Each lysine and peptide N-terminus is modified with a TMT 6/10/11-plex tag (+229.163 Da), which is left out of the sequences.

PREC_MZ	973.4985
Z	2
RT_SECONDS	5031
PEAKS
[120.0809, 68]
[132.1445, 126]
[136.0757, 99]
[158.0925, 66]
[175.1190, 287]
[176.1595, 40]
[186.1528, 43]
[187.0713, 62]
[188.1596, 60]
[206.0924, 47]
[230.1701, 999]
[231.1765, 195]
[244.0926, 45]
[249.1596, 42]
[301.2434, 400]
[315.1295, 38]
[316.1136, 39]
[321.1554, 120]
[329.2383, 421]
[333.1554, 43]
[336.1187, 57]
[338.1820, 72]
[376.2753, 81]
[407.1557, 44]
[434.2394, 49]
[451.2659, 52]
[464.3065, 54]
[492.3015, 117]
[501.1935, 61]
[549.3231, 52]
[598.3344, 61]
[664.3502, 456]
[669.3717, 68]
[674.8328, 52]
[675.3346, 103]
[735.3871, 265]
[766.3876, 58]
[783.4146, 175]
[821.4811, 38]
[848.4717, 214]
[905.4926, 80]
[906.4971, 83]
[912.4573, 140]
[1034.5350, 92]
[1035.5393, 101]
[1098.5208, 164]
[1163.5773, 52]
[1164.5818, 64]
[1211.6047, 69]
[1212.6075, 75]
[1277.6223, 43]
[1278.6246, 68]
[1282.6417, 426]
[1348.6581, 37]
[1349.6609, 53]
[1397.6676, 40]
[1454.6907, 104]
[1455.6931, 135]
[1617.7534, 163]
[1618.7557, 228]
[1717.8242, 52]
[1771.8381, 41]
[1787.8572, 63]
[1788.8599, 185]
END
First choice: VYGDAIGEENAFLYR
Estimated probability: 99%
Formula: C86[13C]4H133N20[15N]O27
Calculated monoisotopic mass: 1944.9784 Da
Mass error: +2.1 ppm
Matched intensity: 84%
Backbone bonds with an ion: 14 of 14
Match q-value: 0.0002
Species: Drosophila melanogaster
Order not fixed by the main ion series: none
Assignments: imm F = 120.0809; imm Y = 136.0757; y1-NH3 = 158.0925; y1 = 175.1190; internal DA = 187.0713; whole tag = 230.1701; internal EN = 244.0926; a1 = 301.2434; internal ENA = 315.1295; internal GEE = 316.1136; y2-NH3 = 321.1554; b1 = 329.2383; internal NAF = 333.1554; internal YGD = 336.1187; y2 = 338.1820; internal YGDA = 407.1557; y3-NH3 = 434.2394; y3 = 451.2659; a2 = 464.3065; b2 = 492.3015; b3 = 549.3231; y4 = 598.3344; b4 = 664.3502; y5 = 669.3717; b5 = 735.3871; y6-NH3 = 766.3876; y6 = 783.4146; b6 = 848.4717; b7 = 905.4926; b7 iso1 = 906.4971; y7 = 912.4573; b8 = 1034.5350; b8 iso1 = 1035.5393; y9 = 1098.5208; b9 = 1163.5773; b9 iso1 = 1164.5818; y10 = 1211.6047; y10 iso1 = 1212.6075; b10 = 1277.6223; y11 = 1282.6417; b11 = 1348.6581; b11 iso1 = 1349.6609; y12 = 1397.6676; y13 = 1454.6907; y13 iso1 = 1455.6931; y14 = 1617.7534; y14 iso1 = 1618.7557

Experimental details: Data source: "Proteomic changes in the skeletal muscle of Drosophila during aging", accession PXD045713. This sample is of Drosophila melanogaster origin. Sample conditions: run type: fraction series; strain: w1118; material: thorax (skeletal muscle), male; mixed conditions: age 1 week and 8 weeks; fraction: 13. enzyme=trypsin. The measurements used Orbitrap Fusion as the mass spectrometer and HCD for fragmentation.